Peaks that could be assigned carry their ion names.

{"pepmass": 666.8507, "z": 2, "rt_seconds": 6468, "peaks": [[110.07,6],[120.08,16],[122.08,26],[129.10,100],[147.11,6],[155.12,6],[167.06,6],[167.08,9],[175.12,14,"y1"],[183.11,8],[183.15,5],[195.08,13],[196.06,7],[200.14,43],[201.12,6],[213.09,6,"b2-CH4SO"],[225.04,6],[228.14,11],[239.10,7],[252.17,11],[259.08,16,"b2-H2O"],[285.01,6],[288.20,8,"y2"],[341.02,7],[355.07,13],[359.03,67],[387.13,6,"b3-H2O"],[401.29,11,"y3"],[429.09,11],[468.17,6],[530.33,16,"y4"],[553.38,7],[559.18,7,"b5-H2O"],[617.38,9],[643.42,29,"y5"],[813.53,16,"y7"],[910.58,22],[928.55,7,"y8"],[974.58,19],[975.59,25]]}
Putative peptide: EM[Oxidation]QDGILELIR
Est. probability: 99%
Modified residues: oxidation on M2
Bonds covered: 7 of 10
Protein match: Arginine kinase (A0A4D5RY41)
Residues: 341-351
Taxon: Ixodes scapularis
Precursor neutral mass: 1331.687 Da
Order not shown by the fragments: E1-Q3, G5-I6

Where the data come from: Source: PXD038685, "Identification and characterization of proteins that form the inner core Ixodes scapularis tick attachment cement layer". The study's record names Ixodes scapularis and Oryctolagus cuniculus. The study identifies proteins forming the inner core layer of Ixodes scapularis attachment cement, aiming to find targets whose disruption would prevent tick feeding. Cement was isolated by laser-capture microdissection from cryosections of rabbit skin biopsies at sites where adult female ticks had been attached for 6 h or 24 h, and proteins were identified by LC-MS/MS, with unfed tick mouthparts used for comparison. Sample conditions: extract: urea protein extract, trypsin digest. Digest: trypsin. The measurements were made on Q Exactive HF.